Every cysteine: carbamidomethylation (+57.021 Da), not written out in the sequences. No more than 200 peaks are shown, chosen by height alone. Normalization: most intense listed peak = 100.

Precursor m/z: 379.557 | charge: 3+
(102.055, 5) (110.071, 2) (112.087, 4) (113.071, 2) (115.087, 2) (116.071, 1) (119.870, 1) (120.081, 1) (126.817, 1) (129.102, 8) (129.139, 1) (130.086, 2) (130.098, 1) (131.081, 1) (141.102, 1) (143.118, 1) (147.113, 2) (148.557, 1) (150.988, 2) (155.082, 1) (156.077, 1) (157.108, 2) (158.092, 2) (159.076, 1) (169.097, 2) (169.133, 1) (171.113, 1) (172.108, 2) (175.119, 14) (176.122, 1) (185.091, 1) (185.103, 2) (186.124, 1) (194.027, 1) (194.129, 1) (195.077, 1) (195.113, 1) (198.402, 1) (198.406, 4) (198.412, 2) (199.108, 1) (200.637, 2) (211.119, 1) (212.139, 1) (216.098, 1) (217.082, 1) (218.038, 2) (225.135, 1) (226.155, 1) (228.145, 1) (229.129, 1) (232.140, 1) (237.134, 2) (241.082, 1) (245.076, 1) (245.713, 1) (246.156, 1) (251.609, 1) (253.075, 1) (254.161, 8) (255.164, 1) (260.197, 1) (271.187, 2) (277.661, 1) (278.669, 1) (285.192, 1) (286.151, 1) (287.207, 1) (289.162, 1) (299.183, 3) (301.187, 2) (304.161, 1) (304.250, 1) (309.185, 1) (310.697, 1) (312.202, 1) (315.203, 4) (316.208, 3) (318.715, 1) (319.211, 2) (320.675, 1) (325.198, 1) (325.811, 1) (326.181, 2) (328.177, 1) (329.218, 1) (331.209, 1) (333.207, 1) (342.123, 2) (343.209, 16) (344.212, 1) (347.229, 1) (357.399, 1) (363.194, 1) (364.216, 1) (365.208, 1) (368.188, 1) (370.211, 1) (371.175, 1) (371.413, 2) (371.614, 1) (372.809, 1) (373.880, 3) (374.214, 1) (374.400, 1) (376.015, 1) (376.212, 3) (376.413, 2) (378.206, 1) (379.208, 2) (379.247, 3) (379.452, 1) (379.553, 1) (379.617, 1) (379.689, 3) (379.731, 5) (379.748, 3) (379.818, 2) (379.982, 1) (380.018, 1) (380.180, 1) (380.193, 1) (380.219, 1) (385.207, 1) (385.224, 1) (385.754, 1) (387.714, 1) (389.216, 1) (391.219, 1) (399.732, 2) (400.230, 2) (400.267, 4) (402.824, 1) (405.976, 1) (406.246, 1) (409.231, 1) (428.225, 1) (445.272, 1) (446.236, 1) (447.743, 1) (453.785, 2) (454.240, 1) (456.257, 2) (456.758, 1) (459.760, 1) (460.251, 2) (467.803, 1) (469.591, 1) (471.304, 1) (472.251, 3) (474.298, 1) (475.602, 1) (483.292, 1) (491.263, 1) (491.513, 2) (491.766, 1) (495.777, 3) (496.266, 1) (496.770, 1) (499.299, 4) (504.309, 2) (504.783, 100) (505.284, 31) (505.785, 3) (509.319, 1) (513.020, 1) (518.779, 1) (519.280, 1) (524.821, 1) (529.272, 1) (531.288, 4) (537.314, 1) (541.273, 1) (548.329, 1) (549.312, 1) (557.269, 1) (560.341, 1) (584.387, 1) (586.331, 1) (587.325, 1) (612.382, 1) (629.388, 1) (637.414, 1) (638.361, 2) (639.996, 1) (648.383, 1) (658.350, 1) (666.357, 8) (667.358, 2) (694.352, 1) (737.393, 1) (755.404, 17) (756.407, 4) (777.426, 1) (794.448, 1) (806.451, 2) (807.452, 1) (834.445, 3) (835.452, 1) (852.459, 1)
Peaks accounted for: 504.783 [y9^2], 505.284 [y9^2 isotope], 755.404 [y7], 343.209 [y3], 175.119 [y1], 666.357 [PRPSVE internal], 254.161 [PR internal], 102.055 [imm. E], 756.407 [y7 isotope], 112.087 [imm. R-NH3], 505.785 [y9^2 2nd isotope], 472.251 [y4], 495.777 [y9-H2O^2], 373.880 [p-NH3^3], 169.097 [PA internal], 172.108 [y3^2], 456.257 [y8^2], 667.358 [PRPSVE internal isotope], 326.181 [y3-NH3], 158.092 [y1-NH3], 157.108 [y1-H2O], 228.145 [y2-H2O], 537.314 [PRPSV internal], 389.216 [b7-NH3^2], 454.240 [y4-H2O], 141.102 [PA-CO internal], 246.156 [y2], 648.383 [b6-NH3], 496.266 [y9-NH3^2], 447.743 [y8-NH3^2], 344.212 [y3 isotope], 255.164 [PR internal isotope], 456.758 [y8^2 isotope], 325.198 [y3-H2O], 549.312 [b5-NH3], 658.350 [y6], 333.207 [b6^2], 777.426 [b7-NH3], 548.329 [b5-H2O], 226.155 [b2], 794.448 [b7], 496.770 [y9-NH3^2 isotope], 185.091 [PS internal], 374.214 [p-NH3^3 isotope], 737.393 [y7-H2O], 176.122 [y1 isotope], 379.553 [p^3], 229.129 [y2-NH3], 320.675 [y6-H2O^2]
Hits: {"KPRPSVEPAR": 0.99}
Chemical formula: C49H85N17O14; Share of listed intensity explained: 60%; From protein: Chromosome transmission fidelity protein 18 homolog (CHTF18, Q8WVB6); Measured neutral mass: 1135.649 Da; Order not shown by the fragments: S5-V6

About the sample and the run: organism=Homo sapiens. The proteins were cleaved with trypsin. Tandem mass spectra were obtained by HCD.